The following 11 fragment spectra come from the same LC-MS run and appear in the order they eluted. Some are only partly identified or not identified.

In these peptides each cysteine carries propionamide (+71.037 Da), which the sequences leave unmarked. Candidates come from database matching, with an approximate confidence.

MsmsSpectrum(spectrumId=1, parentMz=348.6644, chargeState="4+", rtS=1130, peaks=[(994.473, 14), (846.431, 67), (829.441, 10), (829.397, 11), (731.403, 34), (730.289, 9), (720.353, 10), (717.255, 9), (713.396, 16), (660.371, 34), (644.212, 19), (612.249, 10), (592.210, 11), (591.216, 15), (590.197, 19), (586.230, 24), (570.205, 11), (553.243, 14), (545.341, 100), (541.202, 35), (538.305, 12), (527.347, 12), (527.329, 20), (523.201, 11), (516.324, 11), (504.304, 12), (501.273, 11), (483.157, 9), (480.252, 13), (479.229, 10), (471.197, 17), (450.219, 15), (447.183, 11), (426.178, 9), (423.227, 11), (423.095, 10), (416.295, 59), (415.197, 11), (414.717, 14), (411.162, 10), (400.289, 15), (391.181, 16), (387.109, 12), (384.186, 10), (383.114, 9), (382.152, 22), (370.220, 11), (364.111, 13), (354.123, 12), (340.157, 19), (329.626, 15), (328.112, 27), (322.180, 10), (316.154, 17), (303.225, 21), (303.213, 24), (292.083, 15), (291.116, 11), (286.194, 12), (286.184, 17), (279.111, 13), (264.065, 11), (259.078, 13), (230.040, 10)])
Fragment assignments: y2 +KR at 303.213, y3 +I at 416.295, y4 +E at 545.341, y5 +D at 660.371, y6 +A at 731.403, y7 +D at 846.431, y2-NH3 at 286.184, y4-H2O at 527.329, y6-H2O at 713.396, y7-NH3 at 829.397, y7-H2O 2+ at 414.717, int HFDA at 471.197
Candidate: CSHFDADEIKR (prob. 99%)
Protein: Calcineurin subunit B type 1 (PPP3R1, P63098)
Protein positions: 12-22

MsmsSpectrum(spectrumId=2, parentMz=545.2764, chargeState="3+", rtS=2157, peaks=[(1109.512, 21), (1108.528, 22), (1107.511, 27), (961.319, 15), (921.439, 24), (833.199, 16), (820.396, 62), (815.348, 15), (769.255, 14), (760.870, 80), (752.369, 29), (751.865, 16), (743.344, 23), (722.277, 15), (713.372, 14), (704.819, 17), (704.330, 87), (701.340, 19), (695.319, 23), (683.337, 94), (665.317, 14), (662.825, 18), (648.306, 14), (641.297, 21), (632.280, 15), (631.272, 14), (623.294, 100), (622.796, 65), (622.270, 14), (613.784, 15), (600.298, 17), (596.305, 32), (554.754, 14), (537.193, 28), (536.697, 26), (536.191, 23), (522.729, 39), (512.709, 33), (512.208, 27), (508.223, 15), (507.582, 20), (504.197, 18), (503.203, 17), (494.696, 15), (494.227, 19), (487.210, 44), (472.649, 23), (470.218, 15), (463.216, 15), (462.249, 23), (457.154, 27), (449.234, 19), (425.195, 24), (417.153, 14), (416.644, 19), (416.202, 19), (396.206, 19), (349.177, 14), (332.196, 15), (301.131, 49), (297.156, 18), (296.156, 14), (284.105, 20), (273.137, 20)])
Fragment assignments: y4 at 449.234, y5 +F at 596.305, y6 +S at 683.337, y7 +H at 820.396, y8 +T at 921.439, y9 +W at 1107.511, y10 2+ +H at 622.796, y11 2+ +Y at 704.330, y12 2+ +L at 760.870, y12 3+ at 507.582, b5 at 713.372, y6-H2O at 665.317, y10-H2O 2+ at 613.784, y11-H2O 2+ at 695.319, y12-H2O 2+ at 751.865, y12-NH3 2+ at 752.369, int HWT at 425.195, int YHW at 487.210, int LYHW at 600.298, y10 2+ iso1 at 623.294
Candidate: ILYHWTHSFSSQK (prob. 99%)
Protein: Ganglioside-induced differentiation-associated protein 1 (GDAP1, Q8TB36)
Protein positions: 27-39

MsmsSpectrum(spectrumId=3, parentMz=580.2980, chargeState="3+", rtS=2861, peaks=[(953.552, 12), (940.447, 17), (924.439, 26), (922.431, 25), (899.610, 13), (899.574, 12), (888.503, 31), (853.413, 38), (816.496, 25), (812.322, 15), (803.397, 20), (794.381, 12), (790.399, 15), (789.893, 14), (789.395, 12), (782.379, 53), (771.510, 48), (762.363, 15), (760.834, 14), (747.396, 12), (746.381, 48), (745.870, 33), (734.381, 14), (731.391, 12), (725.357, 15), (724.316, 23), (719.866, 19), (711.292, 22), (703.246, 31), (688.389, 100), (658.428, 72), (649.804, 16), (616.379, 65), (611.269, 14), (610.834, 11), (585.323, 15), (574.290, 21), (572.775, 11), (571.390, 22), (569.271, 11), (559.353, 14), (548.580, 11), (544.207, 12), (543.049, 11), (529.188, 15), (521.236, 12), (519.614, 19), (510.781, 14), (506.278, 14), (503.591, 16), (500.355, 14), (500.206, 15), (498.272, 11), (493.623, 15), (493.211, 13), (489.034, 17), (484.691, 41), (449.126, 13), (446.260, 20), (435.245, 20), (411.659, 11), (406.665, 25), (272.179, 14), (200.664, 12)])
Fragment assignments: y4 at 500.355, y5 +A at 571.390, y6 +S at 658.428, y7 +I at 771.510, y8 +Q at 899.574, b7 at 703.246, b9 2+ +HQ at 484.691, b5-H2O at 529.188, b8-H2O 2+ at 411.659, b12-H2O 2+ at 611.269, precursor-H2O 3+ at 574.290
Candidate: QSSEDS[Dehydrated]SHQISALVLR (prob. 5%) / QSSEDSS[Dehydrated]HQISALVLR (prob. 5%) / QS[Dehydrated]SEDSSHQISALVLR (prob. 5%) / QSS[Dehydrated]EDSSHQISALVLR (prob. 5%) / other (prob. 80%)
Same sequence; the site is what is uncertain.

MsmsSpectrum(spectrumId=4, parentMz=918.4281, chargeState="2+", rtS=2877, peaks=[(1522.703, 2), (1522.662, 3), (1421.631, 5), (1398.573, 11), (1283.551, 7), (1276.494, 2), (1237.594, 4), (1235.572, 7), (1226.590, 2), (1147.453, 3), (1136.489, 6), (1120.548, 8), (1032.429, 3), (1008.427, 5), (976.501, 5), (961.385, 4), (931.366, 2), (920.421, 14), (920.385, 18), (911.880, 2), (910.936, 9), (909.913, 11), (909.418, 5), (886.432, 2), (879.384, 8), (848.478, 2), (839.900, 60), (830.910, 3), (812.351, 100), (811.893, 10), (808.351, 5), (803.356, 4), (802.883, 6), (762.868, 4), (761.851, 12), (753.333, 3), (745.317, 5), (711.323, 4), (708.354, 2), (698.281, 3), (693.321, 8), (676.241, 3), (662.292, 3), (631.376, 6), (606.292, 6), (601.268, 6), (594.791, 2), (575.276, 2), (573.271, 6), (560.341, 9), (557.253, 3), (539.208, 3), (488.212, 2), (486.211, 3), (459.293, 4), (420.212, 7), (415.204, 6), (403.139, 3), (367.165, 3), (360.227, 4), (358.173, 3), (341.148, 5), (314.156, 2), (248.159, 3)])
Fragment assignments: y8 at 976.501, b7 at 745.317, b11 at 1147.453, b12 +E at 1276.494, precursor-H2O 2+ at 909.418, precursor-NH3 2+ at 909.913
Candidate: AMENGEIDQ[Deamidated]ASEEKKR (prob. 55%) / other (prob. 45%)

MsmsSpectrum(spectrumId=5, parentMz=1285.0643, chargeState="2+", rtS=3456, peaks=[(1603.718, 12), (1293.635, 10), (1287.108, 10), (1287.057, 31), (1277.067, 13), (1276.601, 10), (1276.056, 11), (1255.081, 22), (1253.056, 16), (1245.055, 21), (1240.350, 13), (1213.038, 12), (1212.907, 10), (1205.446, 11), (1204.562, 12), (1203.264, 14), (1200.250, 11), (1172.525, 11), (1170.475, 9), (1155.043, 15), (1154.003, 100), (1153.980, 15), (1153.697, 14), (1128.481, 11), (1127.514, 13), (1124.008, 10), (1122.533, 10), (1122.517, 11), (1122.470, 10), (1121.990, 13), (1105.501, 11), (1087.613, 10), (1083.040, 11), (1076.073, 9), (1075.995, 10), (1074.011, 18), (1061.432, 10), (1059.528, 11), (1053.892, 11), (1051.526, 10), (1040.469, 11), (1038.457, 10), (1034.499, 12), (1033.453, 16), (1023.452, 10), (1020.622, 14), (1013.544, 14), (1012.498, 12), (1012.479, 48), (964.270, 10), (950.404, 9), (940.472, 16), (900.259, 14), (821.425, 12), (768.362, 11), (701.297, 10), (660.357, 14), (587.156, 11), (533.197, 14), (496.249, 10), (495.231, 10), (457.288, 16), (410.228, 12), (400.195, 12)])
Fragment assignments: y4 at 496.249, y7 +TGN at 768.362, y9 +PF at 1012.479, y10 +D at 1127.514, y20 2+ at 1033.453, y23 2+ +PGS at 1154.003, precursor-H2O 2+ at 1276.056
Candidate: YVPGSASMGTTM[Dioxidation]AGVDPFTGNSAYR (prob. 20%) / YVPGSASM[Dioxidation]GTTMAGVDPFTGNSAYR (prob. 15%) / other (prob. 65%)
Same sequence; the site is what is uncertain.

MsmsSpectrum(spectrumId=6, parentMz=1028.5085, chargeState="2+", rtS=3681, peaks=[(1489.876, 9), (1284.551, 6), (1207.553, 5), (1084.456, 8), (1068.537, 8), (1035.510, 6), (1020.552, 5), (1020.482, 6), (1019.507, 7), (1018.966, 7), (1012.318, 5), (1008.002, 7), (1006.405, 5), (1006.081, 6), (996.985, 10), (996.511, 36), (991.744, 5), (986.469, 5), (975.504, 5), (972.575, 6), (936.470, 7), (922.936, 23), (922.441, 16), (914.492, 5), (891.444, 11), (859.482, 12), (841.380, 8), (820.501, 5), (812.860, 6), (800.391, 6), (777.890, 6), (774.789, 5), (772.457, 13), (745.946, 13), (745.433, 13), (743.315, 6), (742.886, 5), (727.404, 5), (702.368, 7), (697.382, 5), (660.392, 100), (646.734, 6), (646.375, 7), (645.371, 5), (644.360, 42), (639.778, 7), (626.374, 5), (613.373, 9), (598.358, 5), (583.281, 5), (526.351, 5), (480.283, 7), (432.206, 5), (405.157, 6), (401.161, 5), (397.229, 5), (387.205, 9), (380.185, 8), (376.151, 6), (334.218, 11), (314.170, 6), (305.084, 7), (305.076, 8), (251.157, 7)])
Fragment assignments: y6 at 644.360, y7 +K at 772.457, y8 +S at 859.482, y9 +L at 972.575, y14 2+ at 777.890, y16 2+ +CD at 922.441, b3 +LVC at 387.205, b9 at 1084.456, b11 +LS at 1284.551, precursor-CH4SO 2+ at 996.511, precursor-H2O 2+ at 1019.507, int VDV at 314.170, y16 2+ iso1 at 922.936
Candidate: LVCDM[Oxidation]SSNFLSKPVDVSK (prob. 85%) / other (prob. 15%)
Protein: Phosphoserine aminotransferase (PSAT1, Q9Y617)
Protein positions: 173-190

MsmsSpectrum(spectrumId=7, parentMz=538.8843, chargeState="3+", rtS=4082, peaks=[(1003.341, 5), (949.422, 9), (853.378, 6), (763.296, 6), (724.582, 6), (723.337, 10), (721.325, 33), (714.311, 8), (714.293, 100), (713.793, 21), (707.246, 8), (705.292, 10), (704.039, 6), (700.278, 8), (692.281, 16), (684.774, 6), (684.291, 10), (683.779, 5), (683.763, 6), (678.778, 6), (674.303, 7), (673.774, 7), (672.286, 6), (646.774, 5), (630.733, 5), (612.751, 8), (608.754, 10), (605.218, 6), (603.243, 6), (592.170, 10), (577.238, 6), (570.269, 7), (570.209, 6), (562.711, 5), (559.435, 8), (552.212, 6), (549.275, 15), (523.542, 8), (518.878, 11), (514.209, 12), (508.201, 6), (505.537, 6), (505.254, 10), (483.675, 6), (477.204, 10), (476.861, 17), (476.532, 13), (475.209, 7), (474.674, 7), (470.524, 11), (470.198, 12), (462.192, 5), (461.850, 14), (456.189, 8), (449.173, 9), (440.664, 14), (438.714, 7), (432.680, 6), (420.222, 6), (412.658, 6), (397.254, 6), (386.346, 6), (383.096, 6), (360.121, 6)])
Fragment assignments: y4 at 549.275, y6 +GD at 721.325, y8 +PM at 949.422, y8 2+ at 475.209, y12 2+ at 713.793, b7 at 763.296
Candidate: TSPDLVPMGDWTSR, carrying an iron(III) ion in place of three protons (+52.911 Da) at an undetermined site (prob. 40%) / other (prob. 60%)

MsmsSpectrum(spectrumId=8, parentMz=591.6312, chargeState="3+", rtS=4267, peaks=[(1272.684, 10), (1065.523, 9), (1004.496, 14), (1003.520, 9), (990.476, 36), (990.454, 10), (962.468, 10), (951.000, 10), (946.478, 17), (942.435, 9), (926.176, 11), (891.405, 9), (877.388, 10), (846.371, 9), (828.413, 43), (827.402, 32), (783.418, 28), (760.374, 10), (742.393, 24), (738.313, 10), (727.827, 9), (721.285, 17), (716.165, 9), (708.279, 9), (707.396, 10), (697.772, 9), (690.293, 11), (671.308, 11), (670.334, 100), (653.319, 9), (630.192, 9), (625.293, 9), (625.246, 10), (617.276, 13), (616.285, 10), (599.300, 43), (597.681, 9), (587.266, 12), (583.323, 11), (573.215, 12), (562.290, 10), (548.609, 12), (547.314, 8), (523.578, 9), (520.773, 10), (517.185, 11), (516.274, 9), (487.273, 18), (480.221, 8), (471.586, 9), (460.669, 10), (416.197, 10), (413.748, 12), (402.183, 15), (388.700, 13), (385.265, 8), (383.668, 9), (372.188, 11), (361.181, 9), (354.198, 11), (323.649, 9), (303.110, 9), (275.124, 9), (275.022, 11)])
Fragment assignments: y5 at 599.300, y6 +A at 670.334, y7 +L at 783.418, y8 +Y at 946.478, y9 +G at 1003.520, y12 +LGV at 1272.684, b6 at 671.308, b8 +VG at 827.402, b9 +Y at 990.476, a9 at 962.468, int AGC at 303.110, int LAGC at 416.197
Candidate: FEHSLGVGYLAGCLVH (prob. 90%)
Protein: Deoxynucleoside triphosphate triphosphohydrolase SAMHD1 (SAMHD1, Q9Y3Z3)
Protein positions: 165-180

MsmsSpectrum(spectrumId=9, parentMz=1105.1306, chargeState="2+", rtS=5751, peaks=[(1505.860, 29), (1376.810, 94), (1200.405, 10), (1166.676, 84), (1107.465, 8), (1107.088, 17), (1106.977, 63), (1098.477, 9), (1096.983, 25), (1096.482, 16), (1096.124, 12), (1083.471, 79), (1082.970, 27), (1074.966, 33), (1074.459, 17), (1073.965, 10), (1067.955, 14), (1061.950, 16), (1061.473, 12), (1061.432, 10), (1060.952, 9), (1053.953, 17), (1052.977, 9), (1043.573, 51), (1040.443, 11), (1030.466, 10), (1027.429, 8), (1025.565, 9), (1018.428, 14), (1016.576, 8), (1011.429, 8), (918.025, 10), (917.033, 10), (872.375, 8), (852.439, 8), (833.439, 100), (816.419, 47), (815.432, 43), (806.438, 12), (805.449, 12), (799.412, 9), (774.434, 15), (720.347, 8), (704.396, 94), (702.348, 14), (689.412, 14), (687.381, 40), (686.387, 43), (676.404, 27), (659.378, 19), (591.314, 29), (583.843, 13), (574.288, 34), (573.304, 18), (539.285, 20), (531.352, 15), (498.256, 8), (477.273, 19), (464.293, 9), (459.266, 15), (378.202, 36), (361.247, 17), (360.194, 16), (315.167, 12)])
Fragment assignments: y3 +TLK at 361.247, y5 +AV at 531.352, y8 +AGD at 774.434, y12 at 1166.676, y12 2+ at 583.843, y14 +PL at 1376.810, y15 +E at 1505.860, b3 +YLT at 378.202, b4 +V at 477.273, b5 +N at 591.314, b6 +I at 704.396, b7 +E at 833.439, b9 +PL at 1043.573, b3-H2O at 360.194, b4-H2O at 459.266, b5-H2O at 573.304, b5-NH3 at 574.288, b6-H2O at 686.387, b7-H2O at 815.432, b7-NH3 at 816.419, b9-H2O at 1025.565, a6 at 676.404, a7 at 805.449, precursor-H2O 2+ at 1096.124, int TVN at 315.167, int PVVAGD at 539.285
Candidate: YLTVNIEPLPPVVAGDAVTLK (prob. 90%)
Protein: Immunoglobulin superfamily member 21 (IGSF21, Q96ID5)
Protein positions: 25-45

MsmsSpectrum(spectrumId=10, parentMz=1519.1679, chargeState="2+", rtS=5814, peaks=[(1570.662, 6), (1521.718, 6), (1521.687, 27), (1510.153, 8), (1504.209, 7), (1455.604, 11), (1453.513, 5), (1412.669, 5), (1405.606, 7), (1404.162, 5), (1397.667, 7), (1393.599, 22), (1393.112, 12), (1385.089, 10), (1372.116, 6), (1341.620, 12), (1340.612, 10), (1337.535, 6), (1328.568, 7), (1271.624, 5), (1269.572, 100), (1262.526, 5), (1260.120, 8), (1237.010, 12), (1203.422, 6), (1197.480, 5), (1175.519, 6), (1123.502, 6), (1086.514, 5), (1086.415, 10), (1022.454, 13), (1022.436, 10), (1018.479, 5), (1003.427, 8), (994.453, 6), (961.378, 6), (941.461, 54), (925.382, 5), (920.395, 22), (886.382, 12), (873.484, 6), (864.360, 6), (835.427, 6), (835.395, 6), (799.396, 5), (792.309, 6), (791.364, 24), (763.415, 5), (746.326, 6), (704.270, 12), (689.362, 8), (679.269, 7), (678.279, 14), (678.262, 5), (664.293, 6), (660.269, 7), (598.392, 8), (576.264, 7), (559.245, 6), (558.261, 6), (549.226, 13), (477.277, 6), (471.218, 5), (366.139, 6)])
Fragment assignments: y8 at 941.461, y11 +PGC at 1269.572, y12 +A at 1340.612, b5 at 549.226, b6 +E at 678.279, b7 +L at 791.364, b8 +E at 920.395, b12 at 1455.604, b6-H2O at 660.269, b9-H2O at 1003.427, precursor-H2O 2+ at 1510.153, int PDYSI at 576.264, int PGCPDY at 704.270, y12 iso1 at 1341.620
Candidate: GFSQEELETCM[Oxidation]INQAPGCPDYSILSF (prob. 90%)
Protein: 4-aminobutyrate aminotransferase, mitochondrial (ABAT, P80404)
Protein positions: 188-213

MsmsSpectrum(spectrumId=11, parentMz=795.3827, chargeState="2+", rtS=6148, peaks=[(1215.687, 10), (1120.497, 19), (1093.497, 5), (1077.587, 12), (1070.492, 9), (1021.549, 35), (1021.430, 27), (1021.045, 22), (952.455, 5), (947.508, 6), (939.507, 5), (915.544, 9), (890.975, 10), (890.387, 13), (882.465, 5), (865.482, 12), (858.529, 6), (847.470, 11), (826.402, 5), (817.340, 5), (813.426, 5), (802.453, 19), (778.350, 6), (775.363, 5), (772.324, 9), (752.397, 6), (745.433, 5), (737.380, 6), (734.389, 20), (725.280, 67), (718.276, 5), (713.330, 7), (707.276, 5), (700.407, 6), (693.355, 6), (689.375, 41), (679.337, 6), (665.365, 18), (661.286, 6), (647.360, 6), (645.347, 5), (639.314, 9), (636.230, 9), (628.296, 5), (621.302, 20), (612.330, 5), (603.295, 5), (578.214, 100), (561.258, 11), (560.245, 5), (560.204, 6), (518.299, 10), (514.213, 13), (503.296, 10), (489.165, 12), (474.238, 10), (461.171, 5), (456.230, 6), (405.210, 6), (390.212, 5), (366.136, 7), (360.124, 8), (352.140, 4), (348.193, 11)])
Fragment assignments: y3 +M[Oxidation]EA at 366.136, y5 +PD at 578.214, y6 +F at 725.280, b3 +SIF at 348.193, b6 +SGF at 639.314, b7 +L at 752.397, b8 +L at 865.482, y5-CH4SO at 514.213, y5-H2O at 560.204, y6-CH4SO at 661.286, y6-H2O at 707.276, b5-H2O at 474.238, b6-H2O at 621.302, b7-H2O at 734.389, b8-H2O at 847.470, int PDM[Oxidation] at 360.124, int IFSG at 405.210, int PDM[Oxidation]E at 489.165
Candidate: SIFSGFLLFPDM[Oxidation]EA (prob. 85%) / other (prob. 15%)
Protein: Complement C1q subcomponent subunit B (C1QB, P02746)
Protein positions: 240-253

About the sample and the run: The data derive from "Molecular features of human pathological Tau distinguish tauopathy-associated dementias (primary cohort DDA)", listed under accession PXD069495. Sample: Homo sapiens. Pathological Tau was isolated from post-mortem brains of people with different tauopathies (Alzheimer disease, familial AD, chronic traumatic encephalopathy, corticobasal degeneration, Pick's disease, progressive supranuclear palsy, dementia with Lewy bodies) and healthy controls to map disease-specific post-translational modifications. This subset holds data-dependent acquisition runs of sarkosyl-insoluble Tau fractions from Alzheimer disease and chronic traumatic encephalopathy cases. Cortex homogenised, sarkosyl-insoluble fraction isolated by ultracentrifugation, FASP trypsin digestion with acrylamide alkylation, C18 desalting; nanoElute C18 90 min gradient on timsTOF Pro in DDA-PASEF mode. Sample details: material: cerebral cortex; clinical group: chronic traumatic encephalopathy; extract: sarkosyl-insoluble fraction. enzyme=trypsin. The measurements were made on timsTOF Pro.